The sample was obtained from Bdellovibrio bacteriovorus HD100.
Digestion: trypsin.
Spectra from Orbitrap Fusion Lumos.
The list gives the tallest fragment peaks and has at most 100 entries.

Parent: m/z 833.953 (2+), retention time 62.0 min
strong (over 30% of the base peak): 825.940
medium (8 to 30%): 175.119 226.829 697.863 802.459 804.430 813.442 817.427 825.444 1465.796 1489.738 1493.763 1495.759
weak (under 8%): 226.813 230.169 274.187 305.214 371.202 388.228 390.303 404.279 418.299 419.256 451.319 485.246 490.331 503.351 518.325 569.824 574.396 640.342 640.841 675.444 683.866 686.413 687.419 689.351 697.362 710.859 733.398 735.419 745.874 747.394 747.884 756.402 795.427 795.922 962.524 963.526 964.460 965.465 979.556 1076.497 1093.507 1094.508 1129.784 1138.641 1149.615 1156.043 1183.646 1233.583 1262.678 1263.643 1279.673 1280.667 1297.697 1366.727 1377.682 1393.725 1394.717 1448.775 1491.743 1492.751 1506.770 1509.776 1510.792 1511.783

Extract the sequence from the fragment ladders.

The precursor's neutral mass is 1665.891 Da, given m/z 833.953 and charge 2+.

Take water plus a proton (19.018) as the start and read the y series from the C-terminus:
y1 175.119: +156.101 = R
y2 274.187: +99.068 = V
y3 388.228: +114.041 = N
y 964.460: +576.232 = an unassigned stretch
y 1093.507: +129.047 = E
Interval from the last y ion to the full peptide (MH+): 573.39 = perhaps L/I + R, after taking off the terminal +304.21 (order unknown)

Reading from the N-terminal end, the b series starts at a proton (1.007):
b1 418.299: +417.292 = L/I with the terminal +304.21
b2 574.396: +156.097 = R
b 979.556: +405.160 = an unassigned stretch
b 1279.673: +300.117 = perhaps H + Y, or N + W (order unknown)
b 1393.725: +114.052 = N
From the end of the b ladder to the whole peptide (MH+, less water): 255.16 = perhaps R + V (order unknown)

Between the cleavages of b 979.556 and y 964.460, by the precursor mass: 276.11 = perhaps E + F (order unknown)

What the steps support is (+304.21)-LRE(276.11 Da)(300.117 Da)NVR; they leave the rest open. Mass does not tell L from I, so L stands for either.

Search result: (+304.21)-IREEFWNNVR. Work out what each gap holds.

Gap 276.11 -> EF (276.111)
Gap 300.117 -> WN (300.122)
The peptide's calculated mass is 1665.891 Da.

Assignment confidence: firm, 99%
Annotation:
- parent-NH3++, 825.444
- y1, 175.119
- b1, 418.299
- intact tag, 305.214
- y2, 274.187
- b8++, 697.362
- b3-NH3, 686.413
- y3-NH3, 371.202
- b5-NH3 13C, 963.526
- y7, 964.460
- b5-NH3, 962.524
- b2, 574.396
- b7++, 640.342
- b8, 1393.725
- y4-NH3, 485.246
- a3, 675.444
- y8, 1093.507
- y3, 388.228
- a1, 390.303
- b7, 1279.673
- b5, 979.556